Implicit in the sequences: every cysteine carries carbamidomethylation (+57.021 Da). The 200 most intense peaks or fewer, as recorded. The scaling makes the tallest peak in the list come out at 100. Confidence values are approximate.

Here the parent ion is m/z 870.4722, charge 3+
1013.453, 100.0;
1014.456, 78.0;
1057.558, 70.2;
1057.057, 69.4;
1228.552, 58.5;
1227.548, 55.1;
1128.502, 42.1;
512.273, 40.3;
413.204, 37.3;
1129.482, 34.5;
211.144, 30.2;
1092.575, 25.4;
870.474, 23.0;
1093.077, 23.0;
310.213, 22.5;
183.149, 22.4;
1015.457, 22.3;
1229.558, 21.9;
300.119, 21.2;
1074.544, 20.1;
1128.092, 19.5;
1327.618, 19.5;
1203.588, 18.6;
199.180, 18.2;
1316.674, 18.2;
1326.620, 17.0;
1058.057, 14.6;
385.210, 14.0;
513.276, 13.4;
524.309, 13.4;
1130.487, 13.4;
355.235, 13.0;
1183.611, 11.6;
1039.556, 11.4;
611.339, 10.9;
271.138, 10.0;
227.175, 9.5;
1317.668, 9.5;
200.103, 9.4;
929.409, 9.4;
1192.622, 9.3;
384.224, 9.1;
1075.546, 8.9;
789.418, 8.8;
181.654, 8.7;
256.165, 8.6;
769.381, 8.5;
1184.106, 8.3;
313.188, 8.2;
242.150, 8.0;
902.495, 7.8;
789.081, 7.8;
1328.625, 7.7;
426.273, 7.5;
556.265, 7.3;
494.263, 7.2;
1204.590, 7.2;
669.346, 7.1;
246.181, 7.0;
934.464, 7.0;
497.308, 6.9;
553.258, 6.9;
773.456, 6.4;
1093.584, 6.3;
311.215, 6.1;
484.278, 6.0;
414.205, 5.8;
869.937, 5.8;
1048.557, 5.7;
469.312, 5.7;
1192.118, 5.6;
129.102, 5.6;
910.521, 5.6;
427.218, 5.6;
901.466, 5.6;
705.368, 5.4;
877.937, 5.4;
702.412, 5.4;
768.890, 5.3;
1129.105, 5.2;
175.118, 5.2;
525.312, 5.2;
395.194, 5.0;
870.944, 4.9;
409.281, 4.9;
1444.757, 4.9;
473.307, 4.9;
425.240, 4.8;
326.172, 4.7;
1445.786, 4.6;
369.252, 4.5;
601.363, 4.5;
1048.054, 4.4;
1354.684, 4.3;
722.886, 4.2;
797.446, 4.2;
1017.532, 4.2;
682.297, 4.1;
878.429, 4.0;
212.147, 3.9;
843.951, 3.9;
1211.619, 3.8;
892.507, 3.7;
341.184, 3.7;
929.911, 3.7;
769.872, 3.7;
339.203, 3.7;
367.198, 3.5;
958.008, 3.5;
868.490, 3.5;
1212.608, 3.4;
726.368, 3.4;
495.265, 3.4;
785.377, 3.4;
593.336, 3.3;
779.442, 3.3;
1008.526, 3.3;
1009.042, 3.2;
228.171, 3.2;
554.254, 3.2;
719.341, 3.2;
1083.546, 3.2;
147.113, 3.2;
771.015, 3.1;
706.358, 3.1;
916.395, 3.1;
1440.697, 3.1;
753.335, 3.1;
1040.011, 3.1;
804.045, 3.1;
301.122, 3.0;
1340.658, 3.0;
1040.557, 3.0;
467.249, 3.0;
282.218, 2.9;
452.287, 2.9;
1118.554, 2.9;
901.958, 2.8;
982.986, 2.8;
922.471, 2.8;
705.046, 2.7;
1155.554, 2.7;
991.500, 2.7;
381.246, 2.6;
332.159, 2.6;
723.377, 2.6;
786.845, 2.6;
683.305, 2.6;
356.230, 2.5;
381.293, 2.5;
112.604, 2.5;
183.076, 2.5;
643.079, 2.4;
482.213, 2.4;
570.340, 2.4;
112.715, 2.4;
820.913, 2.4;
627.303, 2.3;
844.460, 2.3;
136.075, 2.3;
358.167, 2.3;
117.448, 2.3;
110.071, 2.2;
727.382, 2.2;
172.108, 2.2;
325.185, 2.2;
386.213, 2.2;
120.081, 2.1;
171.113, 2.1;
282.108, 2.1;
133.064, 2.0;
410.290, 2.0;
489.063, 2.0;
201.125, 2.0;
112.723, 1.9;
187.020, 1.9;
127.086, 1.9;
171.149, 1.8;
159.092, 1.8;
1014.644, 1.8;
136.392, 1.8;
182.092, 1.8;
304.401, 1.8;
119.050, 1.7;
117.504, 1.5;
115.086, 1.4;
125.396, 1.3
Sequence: LLQAAPTLDELKLEGDEATGANIVK (0.99)
Modifications: none | Molecular formula: C114H193N29O40 | Matched intensity: 33% | Bonds covered: 21 of 24 | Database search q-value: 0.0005 | Protein's organism: Mycobacterium tuberculosis | Precursor neutral mass: 2608.395 Da | Residues the ladder does not order: G20-A21, N22-I23
Explained peaks: 129.102 -> y1-H2O; 147.113 -> y1; 199.180 -> a2; 227.175 -> b2; 228.171 -> y2-H2O; 246.181 -> y2; 313.188 -> int LQA; 341.184 -> int AAPT; 355.235 -> b3; 384.224 -> int LQAA; 426.273 -> b4; 427.218 -> int PTLD; 469.312 -> a5; 473.307 -> y4; 497.308 -> b5; 556.265 -> int PTLDE; 601.363 -> y6; 669.346 -> int PTLDEL; 702.412 -> y7; 722.886 -> y14++; 773.456 -> y8; 779.442 -> y15++; 843.951 -> y16++; 870.474 -> precursor+++; 901.466 -> y17++; 902.495 -> y9; 958.008 -> y18++; 1008.526 -> y19++; 1017.532 -> y10; 1048.054 -> y20-H2O++; 1048.557 -> y20-H2O++ M+1; 1057.057 -> y20++; 1057.558 -> y20++ M+1; 1058.057 -> y20++ M+2; 1074.544 -> y11; 1075.546 -> y11 M+1; 1092.575 -> y21++; 1093.077 -> y21++ M+1; 1093.584 -> y21++ M+2; 1128.092 -> y22++; 1183.611 -> y23-NH3++; 1184.106 -> y23-NH3++ M+1; 1192.118 -> y23++; 1192.622 -> y23++ M+1; 1203.588 -> y12; 1204.590 -> y12 M+1; 1316.674 -> y13; 1317.668 -> y13 M+1; 1444.757 -> y14

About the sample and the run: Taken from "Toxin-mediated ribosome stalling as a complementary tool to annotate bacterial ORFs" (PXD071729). The analysed material came from Mycobacterium tuberculosis H37Rv. Protease: trypsin. MS used: Orbitrap Eclipse.